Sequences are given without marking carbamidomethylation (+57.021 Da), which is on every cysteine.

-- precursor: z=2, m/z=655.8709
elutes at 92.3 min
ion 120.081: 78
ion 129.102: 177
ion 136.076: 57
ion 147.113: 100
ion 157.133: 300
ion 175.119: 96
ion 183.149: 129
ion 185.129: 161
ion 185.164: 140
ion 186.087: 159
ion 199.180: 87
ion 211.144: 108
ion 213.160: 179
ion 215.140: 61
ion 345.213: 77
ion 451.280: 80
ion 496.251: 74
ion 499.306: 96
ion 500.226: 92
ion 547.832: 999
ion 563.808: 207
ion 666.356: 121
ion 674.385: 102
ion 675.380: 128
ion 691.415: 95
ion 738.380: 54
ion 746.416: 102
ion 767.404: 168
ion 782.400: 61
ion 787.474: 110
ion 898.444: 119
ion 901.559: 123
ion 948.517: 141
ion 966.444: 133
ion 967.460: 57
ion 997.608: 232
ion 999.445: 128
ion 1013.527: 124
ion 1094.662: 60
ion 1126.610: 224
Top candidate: DTPPIILITGDR
Confidence: high, 90%
Other possibilities: n/a
Modifications: none
Calculated monoisotopic mass: 1309.7242 Da
Precursor mass error: +2.3 ppm
Bonds covered: 5 of 11
Observed mass: 1309.727 Da
Peak annotations: y1 = 175.12; y9++ = 499.31; y10++ = 547.83; y6 = 674.39; y7 = 787.47; y9 = 997.61; y10 = 1094.66
Another precursor seems to contribute: GQVTELGAVNVMTGIYTGR, 3+, precursor 656.01. Ions: b2 = 186.09; y4 = 496.25; y6 = 666.36; y7 = 767.40; y8 = 898.44

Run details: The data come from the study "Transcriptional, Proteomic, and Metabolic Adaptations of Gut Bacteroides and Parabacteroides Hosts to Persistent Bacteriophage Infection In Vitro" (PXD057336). Peptides were generated by digestion with trypsin. Peptides were fragmented with HCD and the spectra were recorded on Orbitrap Exploris 480.